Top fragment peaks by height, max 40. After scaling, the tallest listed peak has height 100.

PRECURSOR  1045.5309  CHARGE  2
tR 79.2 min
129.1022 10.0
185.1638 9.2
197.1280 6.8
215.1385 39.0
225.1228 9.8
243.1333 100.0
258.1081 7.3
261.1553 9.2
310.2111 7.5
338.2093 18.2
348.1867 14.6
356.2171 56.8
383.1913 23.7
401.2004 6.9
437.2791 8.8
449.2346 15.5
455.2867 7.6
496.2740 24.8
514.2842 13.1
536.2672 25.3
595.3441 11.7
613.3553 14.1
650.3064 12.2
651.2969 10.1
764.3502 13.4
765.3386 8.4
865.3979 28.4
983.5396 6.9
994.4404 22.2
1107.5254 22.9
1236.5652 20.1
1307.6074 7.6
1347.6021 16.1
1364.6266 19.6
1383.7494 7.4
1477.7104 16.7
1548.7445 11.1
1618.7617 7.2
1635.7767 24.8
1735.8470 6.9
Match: ELLVSALQELETNNSTSNK
Certainty: 99%
Modified residues: none
Formula: C87H148N24O35
Calculated mass: 2089.0539 Da
Precursor error: -3.2 ppm
Backbone bonds with an ion: 16 of 18
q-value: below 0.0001
Neutral mass: 2089.047 Da
Annotation: y2 at 261.1553, y3 at 348.1867, y4 at 449.2346, y5 at 536.2672, y6 at 650.3064, y7 at 764.3502, y8 at 865.3979, y9 at 994.4404, y10 at 1107.5254, y11 at 1236.5652, y12 at 1364.6266, y13 at 1477.7104, y14 at 1548.7445, y15 at 1635.7767, b2 at 243.1333, b3 at 356.2171, b4 at 455.2867, b6 at 613.3553, b9 at 983.5396, y1-H2O at 129.1022, y12-NH3 at 1347.6021, y15-NH3 at 1618.7617, b2-H2O at 225.1228, b3-H2O at 338.2093, b4-H2O at 437.2791, b6-H2O at 595.3441, a2 at 215.1385, int QE at 258.1081

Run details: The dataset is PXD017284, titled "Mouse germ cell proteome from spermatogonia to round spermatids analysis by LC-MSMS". Organism of origin: Mus musculus. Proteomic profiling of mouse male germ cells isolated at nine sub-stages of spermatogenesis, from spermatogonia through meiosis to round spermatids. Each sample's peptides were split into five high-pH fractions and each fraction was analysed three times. Conditions of this sample: material: male germ cells; time: round spermatids; fraction: fraction 1. Digestion enzyme: trypsin. Spectra were recorded on Q Exactive HF using HCD fragmentation.